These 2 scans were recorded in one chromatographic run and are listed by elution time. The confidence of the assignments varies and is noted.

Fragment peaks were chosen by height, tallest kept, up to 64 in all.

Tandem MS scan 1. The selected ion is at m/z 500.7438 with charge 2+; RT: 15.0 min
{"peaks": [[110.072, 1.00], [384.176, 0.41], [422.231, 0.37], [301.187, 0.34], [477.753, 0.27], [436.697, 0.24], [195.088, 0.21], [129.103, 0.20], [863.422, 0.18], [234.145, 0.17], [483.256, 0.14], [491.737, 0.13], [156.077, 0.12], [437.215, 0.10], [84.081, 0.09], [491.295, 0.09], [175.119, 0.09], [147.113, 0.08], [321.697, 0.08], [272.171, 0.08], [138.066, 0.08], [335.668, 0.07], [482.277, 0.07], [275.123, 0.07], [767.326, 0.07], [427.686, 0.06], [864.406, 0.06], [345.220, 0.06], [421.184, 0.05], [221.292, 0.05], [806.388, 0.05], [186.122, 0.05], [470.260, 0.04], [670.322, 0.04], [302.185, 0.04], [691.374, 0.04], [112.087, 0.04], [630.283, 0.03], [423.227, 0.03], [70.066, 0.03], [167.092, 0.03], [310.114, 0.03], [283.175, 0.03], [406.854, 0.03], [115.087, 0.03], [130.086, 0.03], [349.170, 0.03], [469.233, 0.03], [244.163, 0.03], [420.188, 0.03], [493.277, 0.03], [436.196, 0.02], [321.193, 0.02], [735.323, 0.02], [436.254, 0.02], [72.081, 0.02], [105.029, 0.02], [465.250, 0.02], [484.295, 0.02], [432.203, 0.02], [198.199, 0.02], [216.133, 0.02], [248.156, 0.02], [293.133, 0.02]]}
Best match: HGDSVRN[+0.9840]SK
Certainty: secure
PTMs: deamidation on N7
Explained intensity: 45%
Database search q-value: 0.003
Fragment annotation: imm(V) (72.081), imm(K-NH3) (84.081), imm(H) (110.072), imm(R-NH3) (112.087), y1-H2O (129.103), y1-NH3 (130.086), y1 (147.113), a2 (167.092), b2 (195.088), y2-H2O (216.133), y2 (234.145), b3 (310.114), y3 (349.170), b7(2+) (384.176), p-H2O(2+) (491.737), y6 (691.374), y8 (863.422)

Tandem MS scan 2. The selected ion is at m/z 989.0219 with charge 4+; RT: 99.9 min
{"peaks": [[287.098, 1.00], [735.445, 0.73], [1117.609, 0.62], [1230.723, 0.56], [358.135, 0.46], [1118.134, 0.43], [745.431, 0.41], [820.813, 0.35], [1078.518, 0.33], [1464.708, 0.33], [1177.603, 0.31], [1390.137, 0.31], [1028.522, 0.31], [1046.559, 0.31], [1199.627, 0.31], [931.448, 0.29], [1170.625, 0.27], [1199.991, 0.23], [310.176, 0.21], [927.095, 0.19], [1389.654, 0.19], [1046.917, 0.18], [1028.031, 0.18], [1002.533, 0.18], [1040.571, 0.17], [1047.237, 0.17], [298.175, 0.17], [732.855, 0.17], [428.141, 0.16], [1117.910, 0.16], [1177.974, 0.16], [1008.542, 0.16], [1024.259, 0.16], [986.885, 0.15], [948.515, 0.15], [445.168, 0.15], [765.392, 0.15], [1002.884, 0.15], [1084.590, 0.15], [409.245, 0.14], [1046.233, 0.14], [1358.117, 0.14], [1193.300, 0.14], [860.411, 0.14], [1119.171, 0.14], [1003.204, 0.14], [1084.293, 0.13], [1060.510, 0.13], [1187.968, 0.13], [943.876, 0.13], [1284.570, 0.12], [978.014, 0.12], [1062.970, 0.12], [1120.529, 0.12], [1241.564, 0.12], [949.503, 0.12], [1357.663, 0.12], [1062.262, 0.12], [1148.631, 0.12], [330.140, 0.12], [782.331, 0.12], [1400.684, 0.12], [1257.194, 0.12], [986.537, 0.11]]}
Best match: DGNASGTTLLEALDC[+31.9898]ILPPTRPTDKPLRLPLQDVYK
Certainty: outside chance
Fragment annotation: b3 (287.098), y2 (310.176), a4 (330.140), b4 (358.135), y3 (409.245), b5-NH3 (428.141), b5 (445.168), y12(2+) (735.445), y19(3+) (745.431), y21(3+) (820.813), y26(3+) (1008.542), y27(3+) (1046.233), y27(3+) M+1 (1046.559), y29(3+) (1117.609), y21(2+) (1230.723)

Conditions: The sample was prepared from Homo sapiens. Recorded for this sample: strain: HEK293; material: cell lysate; extract: GFP-Trap affinity pull-down. The peptides result from digestion with trypsin. The instrument was Q Exactive HF-X, and the fragmentation method was HCD.